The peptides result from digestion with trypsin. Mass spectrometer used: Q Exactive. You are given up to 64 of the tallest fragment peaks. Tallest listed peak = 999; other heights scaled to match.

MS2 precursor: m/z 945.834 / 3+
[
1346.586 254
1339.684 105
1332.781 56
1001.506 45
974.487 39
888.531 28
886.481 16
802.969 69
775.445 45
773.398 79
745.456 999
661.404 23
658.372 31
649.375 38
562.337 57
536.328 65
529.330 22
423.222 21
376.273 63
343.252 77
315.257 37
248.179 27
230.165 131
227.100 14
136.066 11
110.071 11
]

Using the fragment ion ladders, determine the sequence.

For the precursor at m/z 945.834 in charge state 3+, the neutral mass is 2834.480 Da.

y ions read from the C-terminal end; the starting point is water plus a proton (19.018):
y1 376.273: +357.255 = K(+229.16)
y ion 562.337: +186.064 = a gap, perhaps W, or A + D, or E + G
y ion 661.404: +99.067 = V
y ion 775.445: +114.041 = N
y ion 888.531: +113.086 = L/I
Subtract the last y ion from the whole peptide (MH+): 1946.96 = a stretch that the mass alone does not identify

b series from the N-terminal end, starting value H+ (1.007):
b1 343.252: +342.245 = L/I with the terminal +229.16
b2 529.330: +186.078 = W
b3 658.372: +129.042 = E
b4 773.398: +115.026 = D
b5 886.481: +113.083 = L/I
b6 1001.506: +115.025 = D
b ion 1346.586: +345.080 = a stretch that the mass alone does not identify

Joining the ladders at b 1346.586 and y 888.531: 601.38 = a stretch that the mass alone does not identify

Result: [TMT6plex]-LWEDLD[345.080][601.38]LNV[186.064]K[TMT6plex], incomplete where a mass is shown. Leu and Ile weigh the same, so both are written L.

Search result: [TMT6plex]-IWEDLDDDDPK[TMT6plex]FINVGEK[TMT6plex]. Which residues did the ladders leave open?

DDD weighs 345.081, for the gap of 345.080.
PK[TMT6plex]F weighs 601.379, for the gap of 601.38.
GE weighs 186.064, for the gap of 186.064.
Its calculated mass is 2834.495 Da, and the precursor gives 2834.480.

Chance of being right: 99%
Matched peaks:
745.46  y9 2+
1346.59  b9
773.40  b4
343.25  b1
802.97  y10 2+
376.27  y1
562.34  y3
1001.51  b6
775.45  y5
974.49  b12 2+
315.26  a1
658.37  b3
888.53  y6
661.40  y4
529.33  b2
886.48  b5